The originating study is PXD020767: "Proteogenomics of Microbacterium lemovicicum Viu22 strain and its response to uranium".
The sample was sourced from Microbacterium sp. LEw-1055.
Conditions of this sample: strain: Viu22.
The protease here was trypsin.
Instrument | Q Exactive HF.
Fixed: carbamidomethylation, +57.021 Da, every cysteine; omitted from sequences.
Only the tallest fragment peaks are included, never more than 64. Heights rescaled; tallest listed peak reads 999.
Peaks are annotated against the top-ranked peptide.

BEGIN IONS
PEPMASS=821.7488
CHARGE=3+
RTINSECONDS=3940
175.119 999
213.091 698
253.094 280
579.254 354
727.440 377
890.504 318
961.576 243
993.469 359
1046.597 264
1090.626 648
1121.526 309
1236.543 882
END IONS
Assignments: y1 = 175.119, y11 = 1236.543, b10 = 1090.626, b7 = 727.440, y9 = 993.469, y5 = 579.254, b8 = 890.504, y10 = 1121.526, int. HD = 253.094
Interpretation: RLGVTTVYVTHDQTEALTMGDR
P(correct): 90%
Elemental formula: C104H171N31O36S; Precursor error: +0.9 ppm; Matched intensity: 79%; Bonds covered: 8 of 21; Order not shown by the fragments: R1-V7, V9-T10, T14-L17, T18-D21